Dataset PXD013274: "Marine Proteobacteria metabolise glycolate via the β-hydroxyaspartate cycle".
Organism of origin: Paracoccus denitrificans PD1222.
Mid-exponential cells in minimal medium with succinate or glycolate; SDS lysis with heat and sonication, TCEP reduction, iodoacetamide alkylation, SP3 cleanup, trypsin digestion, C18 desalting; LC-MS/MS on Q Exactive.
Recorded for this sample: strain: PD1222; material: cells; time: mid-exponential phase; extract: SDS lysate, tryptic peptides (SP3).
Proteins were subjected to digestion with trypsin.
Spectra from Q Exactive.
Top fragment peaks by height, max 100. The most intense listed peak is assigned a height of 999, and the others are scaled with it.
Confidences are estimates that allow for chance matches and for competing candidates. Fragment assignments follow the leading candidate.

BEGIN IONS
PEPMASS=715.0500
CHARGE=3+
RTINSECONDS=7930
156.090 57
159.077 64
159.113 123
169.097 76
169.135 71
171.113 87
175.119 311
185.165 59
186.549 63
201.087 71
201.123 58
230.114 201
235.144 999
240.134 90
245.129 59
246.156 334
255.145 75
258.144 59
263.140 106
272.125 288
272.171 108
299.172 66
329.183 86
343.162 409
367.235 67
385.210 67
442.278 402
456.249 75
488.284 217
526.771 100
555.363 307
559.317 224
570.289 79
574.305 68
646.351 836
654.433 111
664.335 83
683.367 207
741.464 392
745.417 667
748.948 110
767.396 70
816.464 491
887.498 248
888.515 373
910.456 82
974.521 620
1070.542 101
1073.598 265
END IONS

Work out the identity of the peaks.
175.119 y1, 246.156 y2, 488.284 y4, 559.317 y5, 646.351 y6, 745.417 y7, 816.464 y8, 887.498 y9, 974.521 y10, 1073.598 y11, 272.125 b3, 343.162 b4, 456.249 b5, 570.289 b6, 683.367 b7, 1070.542 b11, 767.396 b8-NH3, 159.077 int. SA, 171.113 int. AV, 201.087 int. AE, 230.114 int. TQ, 240.134 int. SAV-H2O, 258.144 int. SAV, 299.172 int. ALN, 329.183 int. NLT, 385.210 int. AEAL

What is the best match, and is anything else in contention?
- AAEALNLTQSAVSAAVSALEAR, very high, 99%

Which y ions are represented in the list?
y1, y2, y4, y5, y6, y7, y8, y9, y10 and y11.